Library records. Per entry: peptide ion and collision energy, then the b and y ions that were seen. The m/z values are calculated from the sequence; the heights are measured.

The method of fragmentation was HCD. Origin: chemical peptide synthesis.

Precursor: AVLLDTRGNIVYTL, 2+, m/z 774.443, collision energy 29
- Masse 1152.6736, Int. 100 b11+
- Masse 1053.6051, Int. 55 b10+
- Masse 233.1496, Int. 55 y2+
- Masse 284.1969, Int. 37 b3+
- Masse 1315.7368, Int. 35 b12+
- Masse 940.5211, Int. 26 b9+
- Masse 132.1019, Int. 24 y1+
- Masse 171.1128, Int. 22 b2+
- Masse 527.3062, Int. 22 b10++
- Masse 1151.6055, Int. 18 y10+
- Masse 396.2129, Int. 16 y3+
- Masse 1264.6896, Int. 10 y11+
- Masse 708.8959, Int. 10 b13++

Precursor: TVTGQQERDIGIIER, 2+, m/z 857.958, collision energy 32
- Masse 700.4352, Int. 100 y6+
- Masse 1015.4803, Int. 87 b9+
- Masse 175.1190, Int. 69 y1+
- Masse 1540.7965, Int. 22 b14+
- Masse 587.3511, Int. 20 y5+
- Masse 201.1234, Int. 16 b2+
- Masse 1298.6699, Int. 14 b12+
- Masse 486.2853, Int. 14 y8++
- Masse 815.4622, Int. 14 y7+
- Masse 417.2456, Int. 12 y3+
- Masse 304.1616, Int. 10 y2+
- Masse 757.8997, Int. 9 y13++
- Masse 1185.5858, Int. 9 b11+
- Masse 707.3759, Int. 7 y12++
- Masse 900.4534, Int. 7 b8+
- Masse 1411.7540, Int. 6 b13+
- Masse 1128.5643, Int. 6 b10+
- Masse 593.2966, Int. 3 b11++
- Masse 807.4339, Int. 3 y14++
- Masse 530.3297, Int. 3 y4+
- Masse 302.1711, Int. 2 b3+

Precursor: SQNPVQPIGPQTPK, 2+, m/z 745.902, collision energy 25
- Masse 837.4828, Int. 100 y8+
- Masse 1161.6626, Int. 46 y11+
- Masse 216.0979, Int. 40 b2+
- Masse 638.3564, Int. 40 y12++
- Masse 581.3350, Int. 33 y11++
- Masse 654.3206, Int. 25 b6+
- Masse 330.1408, Int. 24 b3+
- Masse 965.5414, Int. 22 y9+
- Masse 627.3461, Int. 19 y6+
- Masse 526.2620, Int. 11 b5+
- Masse 1275.7056, Int. 11 y12+
- Masse 244.1656, Int. 10 y2+
- Masse 570.3246, Int. 6 y5+
- Masse 864.4574, Int. 6 b8+
- Masse 1064.6099, Int. 6 y10+
- Masse 427.1936, Int. 4 b4+
- Masse 1247.6378, Int. 4 b12+
- Masse 740.4301, Int. 3 y7+
- Masse 345.2133, Int. 3 y3+
- Masse 483.2744, Int. 2 y9++
- Masse 921.4789, Int. 2 b9+
- Masse 702.3857, Int. 1 y13++
- Masse 1146.5902, Int. 1 b11+
- Masse 419.2451, Int. 1 y8++
- Masse 751.3734, Int. 1 b7+
- Masse 532.8086, Int. 1 y10++
- Masse 147.1128, Int. 1 y1+

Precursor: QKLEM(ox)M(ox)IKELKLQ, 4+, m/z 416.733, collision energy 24
- Masse 147.0764, Int. 100 y1+
- Masse 509.8019, Int. 89 y8++
- Masse 583.3196, Int. 81 y9++
- Masse 512.6227, Int. 70 y12+++
- Masse 388.2554, Int. 61 y3+
- Masse 260.1605, Int. 51 y2+
- Masse 379.7422, Int. 50 y6++
- Masse 704.3829, Int. 45 y11++
- Masse 647.8409, Int. 42 y10++
- Masse 436.2842, Int. 40 y7++
- Masse 630.3821, Int. 38 y5+
- Masse 638.8356, Int. 32 b10++
- Masse 469.9244, Int. 21 y11+++
- Masse 389.2155, Int. 16 y9+++
- Masse 758.4771, Int. 13 y6+
- Masse 426.2262, Int. 12 b10+++
- Masse 506.6192, Int. 12 b12+++
- Masse 251.1734, Int. 6 y4++
- Masse 340.2037, Int. 5 y8+++
- Masse 257.1608, Int. 5 b2+
- Masse 432.2297, Int. 4 y10+++
- Masse 370.2449, Int. 4 b3+
- Masse 906.4423, Int. 3 b7+
- Masse 323.6651, Int. 2 b5++
- Masse 315.6947, Int. 2 y5++

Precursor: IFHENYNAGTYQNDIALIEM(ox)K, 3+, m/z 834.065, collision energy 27
- Masse 720.3961, Int. 100 y6+
- Masse 536.2748, Int. 65 y4+
- Masse 423.1908, Int. 63 y3+
- Masse 649.3589, Int. 60 y5+
- Masse 918.4105, Int. 51 b7+
- Masse 1062.5499, Int. 51 y9+
- Masse 294.1482, Int. 48 y2+
- Masse 1147.5167, Int. 42 b10+
- Masse 989.4476, Int. 40 b8+
- Masse 948.5070, Int. 32 y8+
- Masse 833.4801, Int. 29 y7+
- Masse 804.3675, Int. 29 b6+
- Masse 147.1128, Int. 28 y1+
- Masse 1190.6085, Int. 26 y10+
- Masse 1046.4690, Int. 24 b9+
- Masse 574.2620, Int. 16 b10++
- Masse 655.7936, Int. 13 b11++
- Masse 398.2187, Int. 12 b3+

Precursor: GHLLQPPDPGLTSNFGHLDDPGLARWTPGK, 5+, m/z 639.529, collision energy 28
- Masse 541.8089, Int. 100 y10++
- Masse 549.3143, Int. 81 b5+
- Masse 779.3976, Int. 45 y22+++
- Masse 308.1717, Int. 42 b3+
- Masse 195.0876, Int. 25 b2+
- Masse 301.1870, Int. 25 y3+
- Masse 421.2558, Int. 24 b4+
- Masse 690.3448, Int. 17 y19+++
- Masse 1082.6106, Int. 16 y10+
- Masse 747.0467, Int. 14 y21+++
- Masse 147.1128, Int. 12 y1+
- Masse 858.4468, Int. 9 b8+
- Masse 810.4181, Int. 8 y15++
- Masse 646.3671, Int. 8 b6+
- Masse 275.1608, Int. 8 b5++
- Masse 713.3779, Int. 8 y13++
- Masse 1035.0135, Int. 7 y19++
- Masse 781.9073, Int. 6 y14++
- Masse 599.3224, Int. 6 y11++
- Masse 714.3675, Int. 6 b14++
- Masse 323.6872, Int. 6 b6++
- Masse 1012.5211, Int. 6 b10+
- Masse 728.0395, Int. 5 y20+++
- Masse 984.4897, Int. 5 y18++
- Masse 656.6623, Int. 5 y18+++
- Masse 941.4839, Int. 5 b18++
- Masse 656.8359, Int. 4 y12++
- Masse 884.9419, Int. 4 b17++
- Masse 883.9523, Int. 4 y16++
- Masse 1120.0664, Int. 3 y21++
- Masse 204.1343, Int. 3 y2+
- Masse 817.4081, Int. 3 b24+++
- Masse 372.2136, Int. 3 b7++
- Masse 627.9917, Int. 3 b18+++
- Masse 817.7399, Int. 3 y23+++
- Masse 589.6373, Int. 2 y16+++
- Masse 563.3062, Int. 2 b11++

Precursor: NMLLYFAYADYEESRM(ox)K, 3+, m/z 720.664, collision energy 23
- Masse 901.4087, Int. 100 y14++
- Masse 957.9507, Int. 100 y15++
- Masse 844.8667, Int. 82 y13++
- Masse 359.1747, Int. 41 b3+
- Masse 763.3350, Int. 34 y12++
- Masse 246.0907, Int. 34 b2+
- Masse 472.2588, Int. 11 b4+
- Masse 689.8008, Int. 9 y11++
- Masse 654.2823, Int. 5 y10++
- Masse 635.3221, Int. 3 b5+
- Masse 147.1128, Int. 3 y1+
- Masse 853.4277, Int. 1 b7+
- Masse 1023.4710, Int. 1 y16++
- Masse 1144.4939, Int. 1 y9+
- Masse 572.7506, Int. 1 y9++

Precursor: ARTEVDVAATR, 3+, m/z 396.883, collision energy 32
- Masse 672.3311, Int. 100 b6+
- Masse 418.2408, Int. 87 y4+
- Masse 347.2037, Int. 49 y3+
- Masse 458.2358, Int. 44 b4+
- Masse 175.1190, Int. 20 y1+
- Masse 517.3093, Int. 17 y5+
- Masse 557.3042, Int. 14 b5+
- Masse 276.1666, Int. 12 y2+
- Masse 632.3362, Int. 10 y6+
- Masse 771.3995, Int. 8 b7+
- Masse 329.1932, Int. 6 b3+
- Masse 228.1455, Int. 4 b2+
- Masse 336.6692, Int. 1 b6++
- Masse 229.6215, Int. 1 b4++
- Masse 209.6241, Int. 1 y4++
- Masse 559.3016, Int. 1 y10++
- Masse 279.1557, Int. 1 b5++
- Masse 842.4366, Int. 1 b8+
- Masse 165.1002, Int. 1 b3++

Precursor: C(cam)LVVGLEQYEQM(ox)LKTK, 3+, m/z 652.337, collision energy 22
- Masse 841.4451, Int. 100 y14++
- Masse 791.9109, Int. 71 y13++
- Masse 742.3767, Int. 46 y12++
- Masse 274.1220, Int. 31 b2+
- Masse 373.1904, Int. 25 b3+
- Masse 472.2588, Int. 5 b4+
- Masse 897.9871, Int. 4 y15++
- Masse 713.8660, Int. 3 y11++
- Masse 147.1128, Int. 1 y1+
- Masse 657.3239, Int. 1 y10++
- Masse 592.8026, Int. 1 y9++
- Masse 893.4761, Int. 1 y7+
- Masse 248.1605, Int. 1 y2+
- Masse 1056.5394, Int. 1 y8+

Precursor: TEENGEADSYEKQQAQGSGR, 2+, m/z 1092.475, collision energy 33
- Masse 831.4067, Int. 100 y8+
- Masse 959.5017, Int. 84 y9+
- Masse 376.1939, Int. 79 y4+
- Masse 703.3482, Int. 77 y7+
- Masse 1338.6396, Int. 76 y12+
- Masse 575.2896, Int. 76 y6+
- Masse 977.4303, Int. 64 y18++
- Masse 912.9090, Int. 59 y17++
- Masse 1088.5443, Int. 58 y10+
- Masse 855.8875, Int. 56 y16++
- Masse 504.2525, Int. 51 y5+
- Masse 231.0975, Int. 41 b2+
- Masse 1524.7037, Int. 37 y14+
- Masse 1251.6077, Int. 33 y11+
- Masse 1453.6666, Int. 31 y13+
- Masse 762.8555, Int. 26 y14++
- Masse 846.3112, Int. 25 b8+
- Masse 669.8235, Int. 23 y12++
- Masse 319.1725, Int. 19 y3+
- Masse 360.1401, Int. 19 b3+
- Masse 660.2471, Int. 16 b6+
- Masse 232.1404, Int. 16 y2+
- Masse 827.3768, Int. 15 y15++
- Masse 531.2045, Int. 15 b5+
- Masse 1041.9515, Int. 13 y19++
- Masse 175.1190, Int. 11 y1+
- Masse 727.3369, Int. 10 y13++
- Masse 904.8821, Int. 10 b16++
- Masse 1481.6027, Int. 9 b13+
- Masse 474.1831, Int. 6 b4+
- Masse 1225.4491, Int. 6 b11+
- Masse 731.2842, Int. 6 b7+
- Masse 933.3432, Int. 5 b9+
- Masse 1096.4065, Int. 4 b10+
- Masse 1710.7678, Int. 4 y16+
- Masse 1609.6613, Int. 4 b14+

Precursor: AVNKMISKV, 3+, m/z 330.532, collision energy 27
- Masse 410.2415, Int. 100 y7++
- Masse 333.2133, Int. 85 y3+
- Masse 577.3378, Int. 71 y5+
- Masse 446.2973, Int. 59 y4+
- Masse 246.1812, Int. 43 y2+
- Masse 171.1128, Int. 39 b2+
- Masse 459.7757, Int. 32 y8++
- Masse 705.4327, Int. 28 y6+
- Masse 353.2200, Int. 24 y6++
- Masse 118.0863, Int. 21 y1+
- Masse 544.2912, Int. 20 b5+
- Masse 819.4757, Int. 17 y7+
- Masse 413.2507, Int. 10 b4+
- Masse 285.1557, Int. 8 b3+
- Masse 289.1725, Int. 1 y5++

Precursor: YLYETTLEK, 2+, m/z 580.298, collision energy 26
- Masse 883.4407, Int. 100 y7+
- Masse 884.4400, Int. 37 b7+
- Masse 277.1547, Int. 27 b2+
- Masse 720.3774, Int. 16 y6+
- Masse 996.5248, Int. 12 y8+
- Masse 591.3348, Int. 10 y5+
- Masse 442.2240, Int. 5 y7++
- Masse 440.2180, Int. 2 b3+
- Masse 490.2871, Int. 2 y4+
- Masse 389.2395, Int. 2 y3+
- Masse 276.1554, Int. 2 y2+
- Masse 147.1128, Int. 1 y1+
- Masse 498.7661, Int. 1 y8++
- Masse 569.2606, Int. 1 b4+